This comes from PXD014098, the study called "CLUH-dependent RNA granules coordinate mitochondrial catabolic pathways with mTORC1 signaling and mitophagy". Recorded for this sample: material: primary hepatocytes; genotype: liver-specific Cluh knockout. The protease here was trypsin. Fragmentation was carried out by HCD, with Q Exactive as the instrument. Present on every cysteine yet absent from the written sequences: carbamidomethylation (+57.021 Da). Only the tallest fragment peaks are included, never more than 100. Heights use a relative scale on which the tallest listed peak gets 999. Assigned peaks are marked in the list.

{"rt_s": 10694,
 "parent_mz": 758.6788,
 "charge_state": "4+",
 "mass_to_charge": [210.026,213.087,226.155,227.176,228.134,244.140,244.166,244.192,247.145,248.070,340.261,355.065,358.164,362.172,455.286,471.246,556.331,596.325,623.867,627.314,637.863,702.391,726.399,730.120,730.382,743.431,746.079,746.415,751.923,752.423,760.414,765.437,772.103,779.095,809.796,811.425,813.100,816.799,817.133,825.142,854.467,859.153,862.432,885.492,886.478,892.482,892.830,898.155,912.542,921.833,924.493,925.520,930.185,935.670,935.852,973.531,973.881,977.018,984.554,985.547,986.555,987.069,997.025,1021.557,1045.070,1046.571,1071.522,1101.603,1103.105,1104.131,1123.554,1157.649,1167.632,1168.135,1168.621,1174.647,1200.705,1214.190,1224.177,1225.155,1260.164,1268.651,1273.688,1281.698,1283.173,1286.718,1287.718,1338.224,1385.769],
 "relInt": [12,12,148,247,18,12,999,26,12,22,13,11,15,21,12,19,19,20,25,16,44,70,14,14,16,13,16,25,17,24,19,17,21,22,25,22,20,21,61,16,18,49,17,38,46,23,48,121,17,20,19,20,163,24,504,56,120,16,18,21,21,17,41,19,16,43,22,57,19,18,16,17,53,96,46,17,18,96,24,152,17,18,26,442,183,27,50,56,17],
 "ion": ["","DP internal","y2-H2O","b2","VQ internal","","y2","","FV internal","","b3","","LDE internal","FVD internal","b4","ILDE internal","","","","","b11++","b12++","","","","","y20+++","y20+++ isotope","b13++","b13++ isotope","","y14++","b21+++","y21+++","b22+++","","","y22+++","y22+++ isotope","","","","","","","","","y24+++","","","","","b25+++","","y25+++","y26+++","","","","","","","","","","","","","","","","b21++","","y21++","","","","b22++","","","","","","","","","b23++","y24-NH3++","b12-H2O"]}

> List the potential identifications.
IILDELVQRGHEVTVLRPSASIFVDPK [0.98]

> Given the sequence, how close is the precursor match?
That is an error of -0.2 ppm, since the calculated m/z is 758.6789.

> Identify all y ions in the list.
y2, y14, y20, y21, y22, y24, y25 and y26.

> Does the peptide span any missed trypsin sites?
Uncut after R9; total 1.